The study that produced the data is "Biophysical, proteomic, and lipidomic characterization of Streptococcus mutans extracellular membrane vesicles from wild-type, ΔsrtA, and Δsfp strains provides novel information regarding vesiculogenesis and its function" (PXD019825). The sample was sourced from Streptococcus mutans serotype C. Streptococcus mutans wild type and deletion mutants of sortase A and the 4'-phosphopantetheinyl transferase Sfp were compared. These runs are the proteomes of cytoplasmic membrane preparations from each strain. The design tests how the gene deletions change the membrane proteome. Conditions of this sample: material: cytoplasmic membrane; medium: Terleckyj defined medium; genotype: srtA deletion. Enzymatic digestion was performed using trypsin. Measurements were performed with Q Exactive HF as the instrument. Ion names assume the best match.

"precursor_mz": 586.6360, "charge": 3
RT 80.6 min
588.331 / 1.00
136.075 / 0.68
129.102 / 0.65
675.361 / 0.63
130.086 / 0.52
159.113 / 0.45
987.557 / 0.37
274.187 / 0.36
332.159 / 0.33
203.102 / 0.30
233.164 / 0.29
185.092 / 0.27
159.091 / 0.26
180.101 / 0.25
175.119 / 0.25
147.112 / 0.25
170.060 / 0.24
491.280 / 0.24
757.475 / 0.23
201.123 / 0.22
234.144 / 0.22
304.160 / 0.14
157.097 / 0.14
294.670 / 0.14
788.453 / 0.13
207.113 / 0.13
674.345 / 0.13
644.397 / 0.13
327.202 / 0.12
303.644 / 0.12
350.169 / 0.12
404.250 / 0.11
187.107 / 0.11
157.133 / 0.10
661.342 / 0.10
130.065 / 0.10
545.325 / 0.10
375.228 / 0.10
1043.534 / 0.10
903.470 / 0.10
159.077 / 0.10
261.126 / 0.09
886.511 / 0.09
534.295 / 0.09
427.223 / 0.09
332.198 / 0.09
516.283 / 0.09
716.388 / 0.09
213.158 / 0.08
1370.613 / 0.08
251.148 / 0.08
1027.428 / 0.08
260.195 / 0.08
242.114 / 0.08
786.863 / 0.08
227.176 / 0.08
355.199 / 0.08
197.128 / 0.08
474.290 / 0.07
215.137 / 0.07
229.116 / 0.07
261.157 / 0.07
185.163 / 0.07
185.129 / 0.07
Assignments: 129.102 y1-18, 130.086 y1-17, 136.075 immonium Y, 147.112 y1, 157.133 internal-IA-28, 159.077 internal-GT, 185.092 b2-18, 185.129 internal-IA, 201.123 internal-LS, 203.102 b2, 229.116 internal-DL, 233.164 internal-FI-28, 234.144 y2, 242.114 internal-PSG, 261.157 internal-FI, 294.670 y6^2+, 332.159 b3-18, 332.198 internal-FIA, 350.169 b3, 355.199 internal-PSGL, 404.250 y4, 491.280 y5, 516.283 b5-18, 534.295 b5, 588.331 y6, 675.361 y7, 788.453 y8, 903.470 y9, 1043.534 y11-18
Putative IDs:
1. TTFIAYGTDLSPSGLSK (confident, 99%)
Modifications: none | Molecular formula: C79H124N18O27 | Theoretical neutral mass: 1756.8883 Da | Precursor error: -1.2 ppm | Share of listed intensity explained: 58% | Backbone bonds with an ion: 11 of 16 | Neutral mass: 1756.886 Da | Residues the ladder does not order: I4-A5, Y6-T8, G14-L15